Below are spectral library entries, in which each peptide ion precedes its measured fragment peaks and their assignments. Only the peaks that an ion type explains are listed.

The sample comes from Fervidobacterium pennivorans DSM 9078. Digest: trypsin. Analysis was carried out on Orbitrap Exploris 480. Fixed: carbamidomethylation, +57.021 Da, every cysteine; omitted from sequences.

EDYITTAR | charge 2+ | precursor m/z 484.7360
136.075 ... 100.0% "imm. Y"
158.092 ... 3.8% "y1-NH3"
175.118 ... 16.7% "y1"
217.081 ... 6.4% "a2"
227.065 ... 9.5% "b2-H2O"
229.129 ... 4.4% "y2-NH3"
245.076 ... 18.0% "b2"
246.155 ... 4.4% "y2"
249.159 ... 20.0% "int YI-CO"
277.154 ... 6.4% "int YI"
347.202 ... 13.2% "y3"
448.250 ... 71.4% "y4"
543.322 ... 3.8% "y5-H2O"
561.334 ... 27.3% "y5"
724.396 ... 17.4% "y6"
839.425 ... 5.4% "y7"
Confidence in the match: secure

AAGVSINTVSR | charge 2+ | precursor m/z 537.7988
129.102 ... 43.0% "int GV-CO"
129.114 ... 2.6% "imm. R"
143.081 ... 27.0% "b2"
157.097 ... 5.2% "int GV"
173.129 ... 5.5% "int SI-CO"
175.119 ... 12.8% "y1"
200.103 ... 38.0% "b3"
201.124 ... 2.9% "int SI"
244.129 ... 3.5% "int GVS"
262.151 ... 4.9% "y2"
297.156 ... 2.9% "int SIN-H2O"
315.165 ... 2.3% "int SIN"
361.221 ... 2.8% "y3"
462.268 ... 5.4% "y4"
559.286 ... 3.5% "y5-NH3"
576.310 ... 29.4% "y5"
689.393 ... 18.5% "y6"
758.414 ... 5.3% "y7-H2O"
759.401 ... 4.2% "y7-NH3"
776.425 ... 100.0% "y7"
875.496 ... 5.5% "y8"
915.492 ... 2.4% "y9-NH3"
932.514 ... 30.8% "y9"
Confidence in the match: secure

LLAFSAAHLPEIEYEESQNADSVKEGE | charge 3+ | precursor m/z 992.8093
120.081 ... 13.1% "imm. F"
136.076 ... 51.3% "imm. Y"
148.060 ... 19.3% "y1"
199.180 ... 62.4% "a2"
205.081 ... 18.0% "y2"
227.175 ... 57.7% "b2"
259.092 ... 20.5% "int EE"
293.112 ... 21.0% "int EY"
298.213 ... 25.6% "b3"
462.218 ... 100.0% "y4"
561.289 ... 18.1% "y5"
648.319 ... 28.4% "y6"
763.344 ... 29.2% "y7"
811.443 ... 31.3% "b8"
834.380 ... 22.5% "y8"
924.532 ... 63.7% "b9"
948.432 ... 35.7% "y9"
1059.465 ... 16.0% "y10-NH3"
1150.626 ... 30.0% "b11"
1163.520 ... 22.2% "y11"
1263.711 ... 23.8% "b12"
1292.566 ... 18.7% "y12"
1392.759 ... 46.5% "b13"
1555.809 ... 14.4% "b14"
Confidence in the match: secure